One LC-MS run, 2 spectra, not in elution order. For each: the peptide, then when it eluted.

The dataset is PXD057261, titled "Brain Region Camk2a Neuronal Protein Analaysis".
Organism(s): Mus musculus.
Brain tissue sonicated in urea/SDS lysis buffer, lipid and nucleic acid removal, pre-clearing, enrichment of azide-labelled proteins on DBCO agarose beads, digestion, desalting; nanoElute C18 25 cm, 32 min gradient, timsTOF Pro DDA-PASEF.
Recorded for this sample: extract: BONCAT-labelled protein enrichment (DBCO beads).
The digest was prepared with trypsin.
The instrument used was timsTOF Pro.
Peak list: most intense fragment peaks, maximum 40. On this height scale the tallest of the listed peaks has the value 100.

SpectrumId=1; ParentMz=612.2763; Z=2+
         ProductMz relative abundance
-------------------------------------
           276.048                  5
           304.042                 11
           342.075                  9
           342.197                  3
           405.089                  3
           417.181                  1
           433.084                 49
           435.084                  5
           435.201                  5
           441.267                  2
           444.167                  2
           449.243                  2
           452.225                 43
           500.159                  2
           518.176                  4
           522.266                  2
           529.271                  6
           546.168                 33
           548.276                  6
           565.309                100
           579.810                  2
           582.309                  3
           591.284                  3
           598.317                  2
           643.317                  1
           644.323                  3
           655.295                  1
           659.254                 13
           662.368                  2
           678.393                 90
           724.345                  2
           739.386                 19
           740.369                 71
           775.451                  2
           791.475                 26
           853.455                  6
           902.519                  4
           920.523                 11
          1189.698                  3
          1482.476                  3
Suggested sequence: C(+39.99)C(+57.02)ELLLYNR
Certainty: 90%
Fragment ions:
276.048	a2
304.042	b2
405.089	a3
433.084	b3
435.201	y3-17
452.225	y3
518.176	a4
546.168	b4
565.309	y4
659.254	b5
678.393	y5
791.475	y6
920.523	y7
Retention time: 25.8 min

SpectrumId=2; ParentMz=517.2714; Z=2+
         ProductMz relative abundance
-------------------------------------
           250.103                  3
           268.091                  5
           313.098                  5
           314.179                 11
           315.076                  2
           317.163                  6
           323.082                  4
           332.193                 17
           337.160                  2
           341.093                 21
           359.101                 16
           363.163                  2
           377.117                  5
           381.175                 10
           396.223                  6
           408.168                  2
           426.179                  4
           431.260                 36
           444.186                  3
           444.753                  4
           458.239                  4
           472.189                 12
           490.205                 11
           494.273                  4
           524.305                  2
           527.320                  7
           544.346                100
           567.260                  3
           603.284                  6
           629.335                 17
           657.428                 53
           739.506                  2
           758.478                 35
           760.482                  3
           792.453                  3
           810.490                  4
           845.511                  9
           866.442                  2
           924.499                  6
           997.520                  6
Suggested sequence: (+27.99)-C(+57.02)STILVQGK
Certainty: 90%
Fragment ions:
332.193	y3
359.101	b3-18
377.117	b3
431.260	y4
472.189	b4-18
490.205	b4
527.320	y5-17
544.346	y5
603.284	b5
657.428	y6
758.478	y7
845.511	y8
Retention time: 16.2 min